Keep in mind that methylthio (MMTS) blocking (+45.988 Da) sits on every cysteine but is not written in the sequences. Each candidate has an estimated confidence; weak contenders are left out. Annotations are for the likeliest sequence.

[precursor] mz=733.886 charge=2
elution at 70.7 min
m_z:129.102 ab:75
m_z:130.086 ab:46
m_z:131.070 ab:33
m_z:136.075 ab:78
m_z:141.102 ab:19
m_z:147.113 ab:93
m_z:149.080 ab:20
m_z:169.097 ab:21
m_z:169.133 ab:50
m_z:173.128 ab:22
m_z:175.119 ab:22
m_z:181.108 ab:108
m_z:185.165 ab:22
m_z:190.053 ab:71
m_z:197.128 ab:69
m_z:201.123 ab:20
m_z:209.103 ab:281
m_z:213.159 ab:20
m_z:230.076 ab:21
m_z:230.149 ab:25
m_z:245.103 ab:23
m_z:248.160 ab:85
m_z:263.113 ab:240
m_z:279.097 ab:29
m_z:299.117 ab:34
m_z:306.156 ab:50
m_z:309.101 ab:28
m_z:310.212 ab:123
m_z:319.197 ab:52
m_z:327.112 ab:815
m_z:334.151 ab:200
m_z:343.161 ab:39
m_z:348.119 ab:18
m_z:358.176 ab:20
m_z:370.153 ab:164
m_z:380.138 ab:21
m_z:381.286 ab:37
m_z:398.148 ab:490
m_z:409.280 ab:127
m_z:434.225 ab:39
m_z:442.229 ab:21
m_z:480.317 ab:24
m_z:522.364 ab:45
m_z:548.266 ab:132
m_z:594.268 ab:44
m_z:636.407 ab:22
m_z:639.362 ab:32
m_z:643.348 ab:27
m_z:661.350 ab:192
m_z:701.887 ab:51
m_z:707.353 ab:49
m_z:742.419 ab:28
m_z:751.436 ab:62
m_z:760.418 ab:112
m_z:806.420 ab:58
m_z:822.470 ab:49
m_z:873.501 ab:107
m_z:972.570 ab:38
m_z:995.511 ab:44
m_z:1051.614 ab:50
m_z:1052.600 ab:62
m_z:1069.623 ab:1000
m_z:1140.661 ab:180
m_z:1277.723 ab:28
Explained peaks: y10 (1069.623) | b2 (327.112) | b3 (398.148) | internal-HA (209.103) | b2-CH4SO (263.113) | b3-CH4SO (334.151) | y6 (661.350) | y11 (1140.661) | a3 (370.153) | y5 (548.266) | internal-PVLV (409.280) | internal-PVL (310.212) | y7 (760.418) | internal-HA-CO (181.108) | y8 (873.501) | y1 (147.113) | y2 (248.160) | y1-H2O (129.102) | b1 (190.053) | internal-PV (197.128) | y10-NH3 (1052.600) | b7 (806.420) | y3 (319.197) | precursor-CH4SO^2+ (701.887) | internal-HAP (306.156) | y10-H2O (1051.614) | internal-PV-CO (169.133) | b6 (707.353) | y1-NH3 (130.086) | internal-PVLVL (522.364) | b5 (594.268) | internal-LND (343.161) | y4 (434.225) | y9 (972.570) | a2 (299.117) | y12^2+ (639.362) | b2-H2O (309.101) | b7-CH4SO (742.419) | y12 (1277.723) | y2-H2O (230.149) | internal-VL-CO (185.165) | internal-PVLVLN (636.407) | internal-AP (169.097) | internal-VLND (442.229) | internal-ND (230.076) | b3-H2O (380.138) | internal-VL (213.159) | internal-AP-CO (141.102)
Proposed peptide: [Acetyl]-M[Oxidation]HAPVLVLNDATK
Estimated probability: 99%
Precursor neutral mass: 1465.757 Da

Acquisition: Species of origin: Marchantia polymorpha. The peptides come from proteins digested with trypsin. MS2 spectra: HCD, acquired on Orbitrap Exploris 480.